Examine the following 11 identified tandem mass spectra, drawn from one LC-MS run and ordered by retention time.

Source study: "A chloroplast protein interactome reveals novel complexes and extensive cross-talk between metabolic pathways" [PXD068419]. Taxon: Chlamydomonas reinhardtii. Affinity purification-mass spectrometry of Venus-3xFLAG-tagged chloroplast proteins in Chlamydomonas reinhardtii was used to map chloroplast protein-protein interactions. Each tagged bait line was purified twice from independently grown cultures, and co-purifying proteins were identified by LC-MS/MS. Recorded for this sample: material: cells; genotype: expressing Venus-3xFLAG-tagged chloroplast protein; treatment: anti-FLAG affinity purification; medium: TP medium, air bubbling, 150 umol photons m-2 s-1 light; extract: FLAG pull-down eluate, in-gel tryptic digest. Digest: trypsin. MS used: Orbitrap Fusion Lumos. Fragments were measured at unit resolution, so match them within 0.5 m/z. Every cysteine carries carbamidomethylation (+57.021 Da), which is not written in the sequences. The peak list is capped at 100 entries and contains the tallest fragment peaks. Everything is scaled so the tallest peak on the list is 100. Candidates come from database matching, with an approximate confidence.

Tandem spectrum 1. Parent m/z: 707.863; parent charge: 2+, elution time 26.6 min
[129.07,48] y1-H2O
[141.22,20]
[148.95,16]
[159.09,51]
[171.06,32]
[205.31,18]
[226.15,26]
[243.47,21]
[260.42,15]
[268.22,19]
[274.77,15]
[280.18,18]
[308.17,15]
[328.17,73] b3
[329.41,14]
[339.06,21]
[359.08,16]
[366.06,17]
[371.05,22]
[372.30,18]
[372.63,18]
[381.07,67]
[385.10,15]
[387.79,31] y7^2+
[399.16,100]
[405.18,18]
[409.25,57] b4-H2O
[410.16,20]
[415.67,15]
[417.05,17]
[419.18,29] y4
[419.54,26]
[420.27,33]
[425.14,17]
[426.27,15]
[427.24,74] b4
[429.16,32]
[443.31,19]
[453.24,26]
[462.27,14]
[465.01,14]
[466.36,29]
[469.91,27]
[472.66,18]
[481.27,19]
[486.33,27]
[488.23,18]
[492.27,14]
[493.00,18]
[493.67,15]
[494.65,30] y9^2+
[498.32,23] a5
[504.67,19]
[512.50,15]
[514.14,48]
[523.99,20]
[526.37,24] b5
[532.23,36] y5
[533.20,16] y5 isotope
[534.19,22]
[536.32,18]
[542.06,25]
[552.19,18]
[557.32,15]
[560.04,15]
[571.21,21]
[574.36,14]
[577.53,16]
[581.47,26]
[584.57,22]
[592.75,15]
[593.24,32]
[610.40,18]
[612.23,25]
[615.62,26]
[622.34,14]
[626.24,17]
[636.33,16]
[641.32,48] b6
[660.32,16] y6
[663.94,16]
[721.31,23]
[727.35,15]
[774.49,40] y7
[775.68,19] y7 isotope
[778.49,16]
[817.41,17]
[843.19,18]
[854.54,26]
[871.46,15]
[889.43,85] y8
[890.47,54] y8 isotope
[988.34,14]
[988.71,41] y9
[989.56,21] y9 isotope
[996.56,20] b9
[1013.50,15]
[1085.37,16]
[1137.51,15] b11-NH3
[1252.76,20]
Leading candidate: [Gln->pyro-Glu]-QESVVDNKLASNK
Assignment confidence: 99%
Calculated mass: 1413.7100 Da | Cleavages seen: 7 of 12

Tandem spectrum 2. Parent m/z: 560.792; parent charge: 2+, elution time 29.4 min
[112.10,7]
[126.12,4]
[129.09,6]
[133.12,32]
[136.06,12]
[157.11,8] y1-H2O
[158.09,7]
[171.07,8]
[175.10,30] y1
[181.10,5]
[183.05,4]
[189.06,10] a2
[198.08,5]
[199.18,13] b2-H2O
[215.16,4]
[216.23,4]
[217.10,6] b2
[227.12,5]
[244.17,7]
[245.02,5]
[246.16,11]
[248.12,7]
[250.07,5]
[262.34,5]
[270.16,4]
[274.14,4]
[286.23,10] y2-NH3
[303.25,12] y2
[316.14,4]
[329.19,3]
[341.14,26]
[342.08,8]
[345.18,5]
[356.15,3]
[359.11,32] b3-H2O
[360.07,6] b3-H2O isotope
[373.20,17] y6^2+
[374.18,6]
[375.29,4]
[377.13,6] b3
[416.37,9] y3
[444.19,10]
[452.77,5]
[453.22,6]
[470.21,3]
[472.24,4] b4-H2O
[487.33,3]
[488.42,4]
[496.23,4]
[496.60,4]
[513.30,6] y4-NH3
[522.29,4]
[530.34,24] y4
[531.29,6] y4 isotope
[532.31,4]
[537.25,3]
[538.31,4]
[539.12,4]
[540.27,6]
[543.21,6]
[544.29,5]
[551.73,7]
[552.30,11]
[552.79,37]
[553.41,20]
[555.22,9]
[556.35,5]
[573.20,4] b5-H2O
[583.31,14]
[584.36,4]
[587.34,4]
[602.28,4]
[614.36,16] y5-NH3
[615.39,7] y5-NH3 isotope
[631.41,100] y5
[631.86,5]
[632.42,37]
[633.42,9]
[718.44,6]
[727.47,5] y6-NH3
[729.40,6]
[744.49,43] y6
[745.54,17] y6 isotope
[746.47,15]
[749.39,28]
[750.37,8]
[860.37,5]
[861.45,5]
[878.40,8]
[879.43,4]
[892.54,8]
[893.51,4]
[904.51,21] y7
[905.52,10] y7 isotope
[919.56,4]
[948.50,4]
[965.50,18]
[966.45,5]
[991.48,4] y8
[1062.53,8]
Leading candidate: ESCITNLKR
Assignment confidence: 99%
Calculated mass: 1119.5706 Da | Cleavages seen: 8 of 8

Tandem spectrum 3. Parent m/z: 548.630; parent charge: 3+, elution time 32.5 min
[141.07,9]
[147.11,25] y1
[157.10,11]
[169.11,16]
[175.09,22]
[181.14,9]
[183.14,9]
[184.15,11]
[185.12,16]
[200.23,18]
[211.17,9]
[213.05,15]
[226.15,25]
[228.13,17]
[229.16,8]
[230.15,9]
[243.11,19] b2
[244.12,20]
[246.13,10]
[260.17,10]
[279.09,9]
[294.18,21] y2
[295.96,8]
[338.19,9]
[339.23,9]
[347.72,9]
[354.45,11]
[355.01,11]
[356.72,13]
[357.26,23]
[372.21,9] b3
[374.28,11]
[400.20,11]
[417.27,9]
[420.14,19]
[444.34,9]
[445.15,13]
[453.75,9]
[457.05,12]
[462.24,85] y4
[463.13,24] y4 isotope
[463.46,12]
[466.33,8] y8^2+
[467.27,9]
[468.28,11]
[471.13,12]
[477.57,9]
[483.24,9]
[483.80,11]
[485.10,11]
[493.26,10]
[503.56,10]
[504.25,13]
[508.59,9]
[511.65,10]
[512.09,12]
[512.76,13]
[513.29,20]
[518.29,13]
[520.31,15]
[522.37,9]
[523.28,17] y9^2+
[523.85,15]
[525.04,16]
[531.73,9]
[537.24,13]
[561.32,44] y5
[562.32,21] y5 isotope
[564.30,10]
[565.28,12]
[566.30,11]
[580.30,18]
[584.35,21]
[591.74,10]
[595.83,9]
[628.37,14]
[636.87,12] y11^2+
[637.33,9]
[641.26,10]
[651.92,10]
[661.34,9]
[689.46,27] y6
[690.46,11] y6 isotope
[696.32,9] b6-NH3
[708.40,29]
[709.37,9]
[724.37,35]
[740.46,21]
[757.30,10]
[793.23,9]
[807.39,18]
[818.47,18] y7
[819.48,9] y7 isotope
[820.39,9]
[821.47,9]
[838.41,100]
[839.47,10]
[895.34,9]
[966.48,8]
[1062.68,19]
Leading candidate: NQENINLEKVPAFK
Assignment confidence: 99%
Calculated mass: 1642.8679 Da | Cleavages seen: 10 of 13

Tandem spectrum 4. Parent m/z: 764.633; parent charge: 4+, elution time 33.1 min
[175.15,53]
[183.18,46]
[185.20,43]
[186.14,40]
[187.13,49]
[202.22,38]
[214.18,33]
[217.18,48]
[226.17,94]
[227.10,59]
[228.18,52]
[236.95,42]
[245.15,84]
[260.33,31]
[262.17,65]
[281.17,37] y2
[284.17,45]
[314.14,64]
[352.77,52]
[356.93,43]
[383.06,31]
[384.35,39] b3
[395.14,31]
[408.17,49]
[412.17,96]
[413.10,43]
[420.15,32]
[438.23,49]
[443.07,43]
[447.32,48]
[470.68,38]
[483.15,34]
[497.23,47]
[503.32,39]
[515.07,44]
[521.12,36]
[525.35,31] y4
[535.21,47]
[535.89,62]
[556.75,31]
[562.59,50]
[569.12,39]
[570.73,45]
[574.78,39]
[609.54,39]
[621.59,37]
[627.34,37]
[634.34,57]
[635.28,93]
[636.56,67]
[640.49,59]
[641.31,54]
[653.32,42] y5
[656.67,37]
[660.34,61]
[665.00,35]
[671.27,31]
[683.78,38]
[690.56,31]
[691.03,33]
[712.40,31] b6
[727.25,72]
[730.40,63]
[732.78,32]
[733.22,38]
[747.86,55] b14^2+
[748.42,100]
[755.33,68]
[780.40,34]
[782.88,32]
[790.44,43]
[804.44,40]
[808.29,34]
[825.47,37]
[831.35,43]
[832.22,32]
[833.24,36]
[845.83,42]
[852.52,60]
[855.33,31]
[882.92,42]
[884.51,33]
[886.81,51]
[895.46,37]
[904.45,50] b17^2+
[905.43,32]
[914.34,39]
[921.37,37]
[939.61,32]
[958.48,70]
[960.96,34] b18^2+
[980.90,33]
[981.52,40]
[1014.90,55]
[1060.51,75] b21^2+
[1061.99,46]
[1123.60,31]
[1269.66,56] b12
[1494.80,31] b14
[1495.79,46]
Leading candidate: KRVEQAAQSAAEPQPDTLGAAPEGQPFVY
Assignment confidence: 99%
Calculated mass: 3054.5047 Da | Cleavages seen: 10 of 28

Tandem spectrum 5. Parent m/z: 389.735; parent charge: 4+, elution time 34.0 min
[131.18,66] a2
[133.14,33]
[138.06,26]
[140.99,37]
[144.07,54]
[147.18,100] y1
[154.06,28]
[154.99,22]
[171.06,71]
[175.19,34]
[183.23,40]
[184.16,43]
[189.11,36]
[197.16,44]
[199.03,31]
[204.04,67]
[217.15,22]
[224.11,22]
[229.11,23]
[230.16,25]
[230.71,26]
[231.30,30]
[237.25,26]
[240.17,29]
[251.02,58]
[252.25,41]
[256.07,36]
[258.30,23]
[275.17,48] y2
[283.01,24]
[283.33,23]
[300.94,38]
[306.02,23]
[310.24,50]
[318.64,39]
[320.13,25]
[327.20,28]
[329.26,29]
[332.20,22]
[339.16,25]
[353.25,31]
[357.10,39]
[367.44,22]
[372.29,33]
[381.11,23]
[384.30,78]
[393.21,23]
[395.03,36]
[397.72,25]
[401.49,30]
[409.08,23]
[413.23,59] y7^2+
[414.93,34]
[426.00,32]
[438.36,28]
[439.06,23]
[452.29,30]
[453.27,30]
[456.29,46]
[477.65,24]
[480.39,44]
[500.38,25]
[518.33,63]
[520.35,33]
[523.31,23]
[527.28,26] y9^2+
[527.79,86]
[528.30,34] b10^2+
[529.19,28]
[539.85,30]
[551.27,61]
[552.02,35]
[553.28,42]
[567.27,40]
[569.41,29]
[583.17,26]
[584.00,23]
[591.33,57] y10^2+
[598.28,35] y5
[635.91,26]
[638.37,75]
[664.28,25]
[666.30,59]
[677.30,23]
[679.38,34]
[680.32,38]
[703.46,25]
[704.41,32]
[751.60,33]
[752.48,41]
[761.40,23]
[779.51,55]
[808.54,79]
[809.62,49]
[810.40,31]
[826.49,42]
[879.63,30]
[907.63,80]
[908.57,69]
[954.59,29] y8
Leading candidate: GTDTKVEARPLIKK
Assignment confidence: 99%
Calculated mass: 1554.9093 Da | Cleavages seen: 8 of 13

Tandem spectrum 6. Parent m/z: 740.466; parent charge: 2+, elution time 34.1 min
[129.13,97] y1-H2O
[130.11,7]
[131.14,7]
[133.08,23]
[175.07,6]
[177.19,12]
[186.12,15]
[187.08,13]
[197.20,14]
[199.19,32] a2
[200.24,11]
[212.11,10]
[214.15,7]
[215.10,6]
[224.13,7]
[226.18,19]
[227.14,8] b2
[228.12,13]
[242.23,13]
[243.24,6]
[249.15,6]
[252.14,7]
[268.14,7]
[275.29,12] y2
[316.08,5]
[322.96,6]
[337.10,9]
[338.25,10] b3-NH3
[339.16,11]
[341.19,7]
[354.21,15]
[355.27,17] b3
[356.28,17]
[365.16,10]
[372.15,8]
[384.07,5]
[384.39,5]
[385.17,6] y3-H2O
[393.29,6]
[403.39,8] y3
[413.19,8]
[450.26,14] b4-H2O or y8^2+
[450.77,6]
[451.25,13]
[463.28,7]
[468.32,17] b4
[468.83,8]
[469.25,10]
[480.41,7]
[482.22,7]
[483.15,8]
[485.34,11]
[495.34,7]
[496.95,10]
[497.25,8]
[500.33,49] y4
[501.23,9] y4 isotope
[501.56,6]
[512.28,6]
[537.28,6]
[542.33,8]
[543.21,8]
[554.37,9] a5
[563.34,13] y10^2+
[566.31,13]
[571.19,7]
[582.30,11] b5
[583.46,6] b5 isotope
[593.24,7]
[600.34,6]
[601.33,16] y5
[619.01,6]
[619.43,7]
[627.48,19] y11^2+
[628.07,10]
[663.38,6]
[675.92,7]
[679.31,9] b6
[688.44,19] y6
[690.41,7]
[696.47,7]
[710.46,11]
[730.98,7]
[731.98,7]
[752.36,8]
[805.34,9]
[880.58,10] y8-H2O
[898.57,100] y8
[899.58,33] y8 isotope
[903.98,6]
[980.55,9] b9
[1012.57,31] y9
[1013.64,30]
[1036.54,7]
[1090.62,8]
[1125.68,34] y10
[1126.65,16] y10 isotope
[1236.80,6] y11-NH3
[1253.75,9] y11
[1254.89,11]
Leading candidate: IIKLNPLSTPQKK
Assignment confidence: 99%
Calculated mass: 1478.9184 Da | Cleavages seen: 10 of 12

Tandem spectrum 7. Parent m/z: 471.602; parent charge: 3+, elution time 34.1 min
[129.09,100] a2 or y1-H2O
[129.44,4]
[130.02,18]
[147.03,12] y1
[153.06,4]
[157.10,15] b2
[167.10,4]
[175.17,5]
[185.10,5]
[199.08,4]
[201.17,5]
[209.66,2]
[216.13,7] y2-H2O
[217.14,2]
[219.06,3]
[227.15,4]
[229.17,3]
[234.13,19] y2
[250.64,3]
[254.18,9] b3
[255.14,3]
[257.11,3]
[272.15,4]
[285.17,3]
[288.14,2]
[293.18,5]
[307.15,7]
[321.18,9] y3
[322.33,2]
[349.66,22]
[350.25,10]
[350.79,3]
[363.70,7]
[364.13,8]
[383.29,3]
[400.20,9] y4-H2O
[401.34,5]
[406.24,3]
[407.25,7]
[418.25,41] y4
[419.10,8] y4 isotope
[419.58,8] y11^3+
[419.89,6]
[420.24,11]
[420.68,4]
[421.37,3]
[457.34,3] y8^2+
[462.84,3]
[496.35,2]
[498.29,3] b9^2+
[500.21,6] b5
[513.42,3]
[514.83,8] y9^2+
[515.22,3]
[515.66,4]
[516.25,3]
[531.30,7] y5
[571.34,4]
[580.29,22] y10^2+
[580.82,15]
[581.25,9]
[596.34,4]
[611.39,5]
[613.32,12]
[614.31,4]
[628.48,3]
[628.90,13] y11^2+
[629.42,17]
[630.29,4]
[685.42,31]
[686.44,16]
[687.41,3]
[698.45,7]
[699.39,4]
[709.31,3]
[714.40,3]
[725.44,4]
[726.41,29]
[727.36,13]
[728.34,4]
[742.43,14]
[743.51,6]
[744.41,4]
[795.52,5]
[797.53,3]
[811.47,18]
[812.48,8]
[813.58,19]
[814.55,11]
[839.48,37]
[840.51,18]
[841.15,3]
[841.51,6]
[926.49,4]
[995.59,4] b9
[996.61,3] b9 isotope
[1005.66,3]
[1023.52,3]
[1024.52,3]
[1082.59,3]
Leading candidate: GVPMDRLLLPSSK
Assignment confidence: 98%
Calculated mass: 1411.7857 Da | Cleavages seen: 9 of 12

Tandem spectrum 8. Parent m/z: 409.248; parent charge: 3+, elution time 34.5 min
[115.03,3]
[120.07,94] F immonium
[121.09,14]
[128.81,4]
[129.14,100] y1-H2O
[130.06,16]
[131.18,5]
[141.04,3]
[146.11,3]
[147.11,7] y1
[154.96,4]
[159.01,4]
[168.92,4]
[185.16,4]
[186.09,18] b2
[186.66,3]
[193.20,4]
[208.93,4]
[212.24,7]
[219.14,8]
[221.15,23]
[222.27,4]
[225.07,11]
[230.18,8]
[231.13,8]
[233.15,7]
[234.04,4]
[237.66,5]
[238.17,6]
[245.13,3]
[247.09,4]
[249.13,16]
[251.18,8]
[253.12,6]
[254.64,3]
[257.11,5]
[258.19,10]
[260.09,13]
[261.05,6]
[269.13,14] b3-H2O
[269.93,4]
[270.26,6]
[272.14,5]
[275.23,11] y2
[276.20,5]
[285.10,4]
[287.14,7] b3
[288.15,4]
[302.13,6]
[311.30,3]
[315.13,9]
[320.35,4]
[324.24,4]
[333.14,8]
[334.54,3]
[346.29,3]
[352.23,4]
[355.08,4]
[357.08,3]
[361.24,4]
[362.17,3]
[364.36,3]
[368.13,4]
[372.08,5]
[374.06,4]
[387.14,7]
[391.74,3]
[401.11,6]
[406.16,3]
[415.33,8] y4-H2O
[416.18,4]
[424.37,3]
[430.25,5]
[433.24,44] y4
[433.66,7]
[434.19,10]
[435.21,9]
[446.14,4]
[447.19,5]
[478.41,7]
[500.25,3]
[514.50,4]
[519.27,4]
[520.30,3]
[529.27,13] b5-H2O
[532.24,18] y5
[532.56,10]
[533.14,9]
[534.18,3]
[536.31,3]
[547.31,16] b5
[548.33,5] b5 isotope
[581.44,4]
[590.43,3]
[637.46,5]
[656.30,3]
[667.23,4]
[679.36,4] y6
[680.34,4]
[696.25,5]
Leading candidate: GKTFLFVGTKK
Assignment confidence: 99%
Calculated mass: 1224.7230 Da | Cleavages seen: 7 of 10

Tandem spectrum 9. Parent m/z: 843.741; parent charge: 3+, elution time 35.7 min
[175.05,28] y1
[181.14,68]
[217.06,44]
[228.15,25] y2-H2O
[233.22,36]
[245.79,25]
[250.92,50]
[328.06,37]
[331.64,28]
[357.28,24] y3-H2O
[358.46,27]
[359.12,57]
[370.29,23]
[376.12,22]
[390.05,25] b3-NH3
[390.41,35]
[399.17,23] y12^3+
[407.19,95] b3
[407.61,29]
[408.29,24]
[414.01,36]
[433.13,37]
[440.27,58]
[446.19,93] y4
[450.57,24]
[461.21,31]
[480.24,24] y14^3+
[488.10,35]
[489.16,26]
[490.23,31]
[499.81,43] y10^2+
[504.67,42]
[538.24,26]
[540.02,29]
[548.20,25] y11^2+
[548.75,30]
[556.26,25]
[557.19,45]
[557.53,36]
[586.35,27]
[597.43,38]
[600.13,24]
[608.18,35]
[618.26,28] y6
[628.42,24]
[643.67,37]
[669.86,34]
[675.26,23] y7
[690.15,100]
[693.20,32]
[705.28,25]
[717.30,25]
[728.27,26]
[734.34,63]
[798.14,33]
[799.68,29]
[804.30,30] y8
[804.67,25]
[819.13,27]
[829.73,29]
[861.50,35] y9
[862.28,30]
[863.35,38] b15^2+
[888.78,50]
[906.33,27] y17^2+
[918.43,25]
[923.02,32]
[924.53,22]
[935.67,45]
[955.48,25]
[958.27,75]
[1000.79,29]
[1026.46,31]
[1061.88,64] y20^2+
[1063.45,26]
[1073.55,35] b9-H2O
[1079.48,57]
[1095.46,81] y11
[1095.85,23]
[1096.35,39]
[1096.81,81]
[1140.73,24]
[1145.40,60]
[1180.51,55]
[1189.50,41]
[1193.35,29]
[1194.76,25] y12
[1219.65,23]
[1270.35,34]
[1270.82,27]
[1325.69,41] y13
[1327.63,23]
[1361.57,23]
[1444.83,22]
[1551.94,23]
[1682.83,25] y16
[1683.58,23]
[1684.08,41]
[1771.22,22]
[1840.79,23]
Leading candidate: YQDLVVEPFLMVPHGEGGDAEAR
Assignment confidence: 99%
Calculated mass: 2528.2006 Da | Cleavages seen: 14 of 22

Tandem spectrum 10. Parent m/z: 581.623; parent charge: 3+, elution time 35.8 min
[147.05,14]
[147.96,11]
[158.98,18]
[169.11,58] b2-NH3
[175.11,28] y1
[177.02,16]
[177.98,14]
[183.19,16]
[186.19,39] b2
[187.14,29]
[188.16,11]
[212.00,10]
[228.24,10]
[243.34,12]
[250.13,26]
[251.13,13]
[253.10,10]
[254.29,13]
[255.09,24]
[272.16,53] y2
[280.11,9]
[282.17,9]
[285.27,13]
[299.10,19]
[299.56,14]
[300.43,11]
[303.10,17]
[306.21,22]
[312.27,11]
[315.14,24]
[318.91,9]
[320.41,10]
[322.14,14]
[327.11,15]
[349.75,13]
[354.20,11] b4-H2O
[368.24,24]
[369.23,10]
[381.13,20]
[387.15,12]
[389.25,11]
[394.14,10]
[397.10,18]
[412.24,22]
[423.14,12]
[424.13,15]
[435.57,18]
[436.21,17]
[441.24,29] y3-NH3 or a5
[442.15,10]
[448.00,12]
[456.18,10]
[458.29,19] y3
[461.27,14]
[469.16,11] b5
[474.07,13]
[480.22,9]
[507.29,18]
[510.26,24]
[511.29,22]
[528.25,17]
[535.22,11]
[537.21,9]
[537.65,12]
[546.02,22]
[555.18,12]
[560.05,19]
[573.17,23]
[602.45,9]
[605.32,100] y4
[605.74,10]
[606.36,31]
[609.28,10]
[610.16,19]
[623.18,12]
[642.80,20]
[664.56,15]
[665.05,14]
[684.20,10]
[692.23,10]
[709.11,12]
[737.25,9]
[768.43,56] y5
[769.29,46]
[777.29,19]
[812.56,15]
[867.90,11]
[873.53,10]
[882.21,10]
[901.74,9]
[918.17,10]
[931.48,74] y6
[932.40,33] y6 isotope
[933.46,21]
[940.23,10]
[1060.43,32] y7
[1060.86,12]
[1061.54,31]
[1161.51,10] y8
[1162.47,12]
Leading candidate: GQVSPLTEYYFWPR
Assignment confidence: 99%
Calculated mass: 1741.8464 Da | Cleavages seen: 10 of 13

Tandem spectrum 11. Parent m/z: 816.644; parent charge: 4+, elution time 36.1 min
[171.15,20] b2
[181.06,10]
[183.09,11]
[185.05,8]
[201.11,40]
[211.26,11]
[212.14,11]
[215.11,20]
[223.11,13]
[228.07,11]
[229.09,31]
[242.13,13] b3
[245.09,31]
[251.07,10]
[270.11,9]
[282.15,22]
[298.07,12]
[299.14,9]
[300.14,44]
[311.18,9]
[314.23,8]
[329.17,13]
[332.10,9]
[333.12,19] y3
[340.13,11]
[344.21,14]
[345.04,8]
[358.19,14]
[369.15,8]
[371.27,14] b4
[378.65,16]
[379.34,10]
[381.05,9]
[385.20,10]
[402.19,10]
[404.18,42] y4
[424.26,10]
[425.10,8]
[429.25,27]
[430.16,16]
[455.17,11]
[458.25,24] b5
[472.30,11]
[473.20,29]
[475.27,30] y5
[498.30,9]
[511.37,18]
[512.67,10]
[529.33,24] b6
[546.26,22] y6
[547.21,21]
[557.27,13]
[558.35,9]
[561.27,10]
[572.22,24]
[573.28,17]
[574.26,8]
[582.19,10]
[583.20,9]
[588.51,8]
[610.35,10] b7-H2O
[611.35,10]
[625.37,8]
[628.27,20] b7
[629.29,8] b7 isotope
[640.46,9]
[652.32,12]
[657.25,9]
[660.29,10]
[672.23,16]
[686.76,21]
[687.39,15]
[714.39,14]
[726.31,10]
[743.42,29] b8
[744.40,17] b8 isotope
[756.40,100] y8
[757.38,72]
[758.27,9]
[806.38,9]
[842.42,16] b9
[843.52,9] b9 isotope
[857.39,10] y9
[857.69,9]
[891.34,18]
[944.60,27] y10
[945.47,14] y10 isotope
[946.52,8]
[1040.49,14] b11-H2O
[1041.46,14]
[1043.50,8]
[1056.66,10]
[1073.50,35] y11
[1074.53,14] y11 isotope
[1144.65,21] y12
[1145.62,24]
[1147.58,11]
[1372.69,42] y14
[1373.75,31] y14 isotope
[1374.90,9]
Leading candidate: AVAESAVDVESYVDELDVPMAESTPLAAAGEK
Assignment confidence: 99%
Calculated mass: 3262.5439 Da | Cleavages seen: 18 of 31